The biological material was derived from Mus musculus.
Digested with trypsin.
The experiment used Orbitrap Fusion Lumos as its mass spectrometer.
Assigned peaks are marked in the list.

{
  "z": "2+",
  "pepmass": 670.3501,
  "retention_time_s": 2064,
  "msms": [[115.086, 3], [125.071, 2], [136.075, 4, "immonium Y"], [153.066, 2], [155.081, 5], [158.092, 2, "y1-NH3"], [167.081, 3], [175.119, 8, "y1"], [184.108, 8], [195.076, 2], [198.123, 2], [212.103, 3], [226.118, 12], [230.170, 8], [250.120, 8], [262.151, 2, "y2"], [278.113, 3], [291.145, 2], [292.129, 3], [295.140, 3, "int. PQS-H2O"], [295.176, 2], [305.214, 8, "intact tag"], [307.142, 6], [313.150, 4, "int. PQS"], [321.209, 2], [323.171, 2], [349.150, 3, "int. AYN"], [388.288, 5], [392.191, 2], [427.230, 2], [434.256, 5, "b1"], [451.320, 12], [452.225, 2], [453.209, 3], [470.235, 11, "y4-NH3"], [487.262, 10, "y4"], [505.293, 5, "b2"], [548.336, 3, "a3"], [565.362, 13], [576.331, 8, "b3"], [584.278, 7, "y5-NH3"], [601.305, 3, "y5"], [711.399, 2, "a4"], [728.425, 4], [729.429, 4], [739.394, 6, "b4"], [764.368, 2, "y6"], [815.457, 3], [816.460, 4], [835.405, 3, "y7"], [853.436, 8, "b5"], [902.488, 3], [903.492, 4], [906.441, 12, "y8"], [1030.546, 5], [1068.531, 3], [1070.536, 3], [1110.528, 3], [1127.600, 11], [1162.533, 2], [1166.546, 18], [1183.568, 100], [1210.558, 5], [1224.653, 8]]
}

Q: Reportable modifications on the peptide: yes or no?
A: Yes, this peptide carries a TMTpro tag on the N-terminus.

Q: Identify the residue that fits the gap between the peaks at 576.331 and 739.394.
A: For a gap of 163.063, the match is tyrosine (Y), with residue mass 163.063.

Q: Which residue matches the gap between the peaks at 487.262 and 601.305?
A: They sit 114.043 apart, and that matches asparagine (N) (residue mass 114.043).

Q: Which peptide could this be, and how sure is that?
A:
  (tmtpro)-EAAYNPQSR (high)

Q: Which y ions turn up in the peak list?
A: y1, y2, y4, y5, y6, y7 and y8.